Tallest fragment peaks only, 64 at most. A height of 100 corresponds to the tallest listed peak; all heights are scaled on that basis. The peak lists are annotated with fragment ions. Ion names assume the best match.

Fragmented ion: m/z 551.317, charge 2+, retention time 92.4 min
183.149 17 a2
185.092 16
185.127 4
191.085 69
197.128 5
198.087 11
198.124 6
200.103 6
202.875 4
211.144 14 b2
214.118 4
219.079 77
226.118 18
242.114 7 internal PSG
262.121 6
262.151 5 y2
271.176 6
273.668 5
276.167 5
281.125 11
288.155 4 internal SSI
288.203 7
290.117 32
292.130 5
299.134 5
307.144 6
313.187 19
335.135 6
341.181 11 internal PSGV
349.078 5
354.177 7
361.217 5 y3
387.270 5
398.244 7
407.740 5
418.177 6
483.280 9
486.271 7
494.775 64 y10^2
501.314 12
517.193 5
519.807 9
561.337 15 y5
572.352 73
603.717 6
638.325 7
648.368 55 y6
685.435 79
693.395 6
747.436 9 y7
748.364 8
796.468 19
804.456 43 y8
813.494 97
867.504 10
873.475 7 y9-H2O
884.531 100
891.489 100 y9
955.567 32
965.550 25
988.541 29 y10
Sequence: LPSGVSSIVSR
Estimated confidence: 99%
Calculated monoisotopic mass: 1100.6190 Da; Bond coverage: 8 of 10; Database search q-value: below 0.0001; Protein match: Chlorosome protein J (csmJ, O68983); Organism: Chlorobaculum tepidum; Stretches of unproven order: S7-I8, S10-R11
Further peaks fit a co-eluting peptide: M(ox)AAQIANVLR/2 at m/z 551.81, with b2 219.08, y2 288.20, b3 290.12, y3 387.27, b4 418.18, y4 501.31, y5 572.35, y6 685.44, y7 813.49, y8 884.53, y9 955.57

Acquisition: Source species: Chlorobaculum tepidum TLS. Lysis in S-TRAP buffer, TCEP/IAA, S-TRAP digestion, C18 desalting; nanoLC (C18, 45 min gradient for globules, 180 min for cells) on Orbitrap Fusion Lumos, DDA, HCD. Experimental condition: material: whole cell lysate; time: 20 hours post incubation. The sample was digested using trypsin. Fragmentation mode: HCD.